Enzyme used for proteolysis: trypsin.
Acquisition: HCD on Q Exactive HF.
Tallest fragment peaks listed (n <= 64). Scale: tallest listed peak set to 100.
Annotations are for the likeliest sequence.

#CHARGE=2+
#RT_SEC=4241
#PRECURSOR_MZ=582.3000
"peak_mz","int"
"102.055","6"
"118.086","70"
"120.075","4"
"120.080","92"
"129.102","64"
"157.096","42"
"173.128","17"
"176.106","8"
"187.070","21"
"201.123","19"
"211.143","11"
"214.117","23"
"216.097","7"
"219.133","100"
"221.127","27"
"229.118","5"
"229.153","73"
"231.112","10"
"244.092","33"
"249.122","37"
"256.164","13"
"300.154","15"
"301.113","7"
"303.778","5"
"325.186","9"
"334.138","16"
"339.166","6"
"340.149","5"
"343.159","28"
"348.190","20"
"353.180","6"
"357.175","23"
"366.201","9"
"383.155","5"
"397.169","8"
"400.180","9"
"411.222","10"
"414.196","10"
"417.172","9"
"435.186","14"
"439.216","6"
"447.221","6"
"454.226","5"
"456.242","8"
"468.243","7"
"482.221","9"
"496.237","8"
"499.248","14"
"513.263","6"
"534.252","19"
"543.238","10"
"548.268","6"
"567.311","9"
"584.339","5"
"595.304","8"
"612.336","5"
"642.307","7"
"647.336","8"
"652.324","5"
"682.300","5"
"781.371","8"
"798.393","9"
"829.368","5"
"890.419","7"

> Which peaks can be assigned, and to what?
118.086 y1 | 219.133 y2 | 366.201 y3 | 157.096 b2 | 256.164 b3 | 499.248 b5 | 612.336 b6 | 798.393 b8 | 201.123 y2-H2O | 348.190 y3-H2O | 534.252 y5-H2O | 647.336 y6-H2O | 890.419 y8-H2O | 353.180 b4-NH3 | 482.221 b5-NH3 | 595.304 b6-NH3 | 652.324 b7-NH3 | 781.371 b8-NH3 | 129.102 a2 | 584.339 a6 | 187.070 int. GE | 214.117 int. VN | 216.097 int. NE-CO | 221.127 int. FT-CO | 231.112 int. FT-H2O | 244.092 int. NE | 249.122 int. FT | 300.154 int. ELG | 334.138 int. GEF | 339.166 int. NEL-H2O | 343.159 int. VNE | 357.175 int. NEL | 414.196 int. NELG | 435.186 int. GEFT | 447.221 int. LGEF | 456.242 int. VNEL | 102.055 imm E | 120.080 imm F

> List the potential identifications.
#1 GVVNELGEFTV	99%

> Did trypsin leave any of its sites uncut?
None.

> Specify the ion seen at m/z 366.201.
m/z 366.201 is assigned as y3, that is, the last 3 residues (FTV), charge 1+.